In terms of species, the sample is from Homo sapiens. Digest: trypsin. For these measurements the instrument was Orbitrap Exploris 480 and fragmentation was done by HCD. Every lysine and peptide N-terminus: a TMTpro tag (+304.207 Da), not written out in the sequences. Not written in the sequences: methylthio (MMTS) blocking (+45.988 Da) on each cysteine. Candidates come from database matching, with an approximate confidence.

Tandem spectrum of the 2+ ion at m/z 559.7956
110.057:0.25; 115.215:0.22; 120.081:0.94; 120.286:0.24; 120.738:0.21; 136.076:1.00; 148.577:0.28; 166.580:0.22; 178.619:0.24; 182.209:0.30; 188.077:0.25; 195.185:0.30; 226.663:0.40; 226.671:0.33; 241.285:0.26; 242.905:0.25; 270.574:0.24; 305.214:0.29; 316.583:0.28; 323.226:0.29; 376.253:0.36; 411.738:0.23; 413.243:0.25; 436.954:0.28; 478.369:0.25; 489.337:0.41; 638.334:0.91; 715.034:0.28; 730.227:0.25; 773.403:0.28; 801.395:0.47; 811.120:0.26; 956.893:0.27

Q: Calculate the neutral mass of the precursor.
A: Taking the proton mass 1.00728 off the m/z and then multiplying by 2 gives 1117.577 Da.

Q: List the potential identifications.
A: ALCYVIS
Posterior probability: 0.85
Other candidates: nothing close

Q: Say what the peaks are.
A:
376.25	b_1
489.34	b_2
638.33	b_3
801.40	b_4
773.40	a_4
136.08	immonium Y
305.21	cleaved tag

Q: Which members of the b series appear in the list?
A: b1, b2, b3 and b4.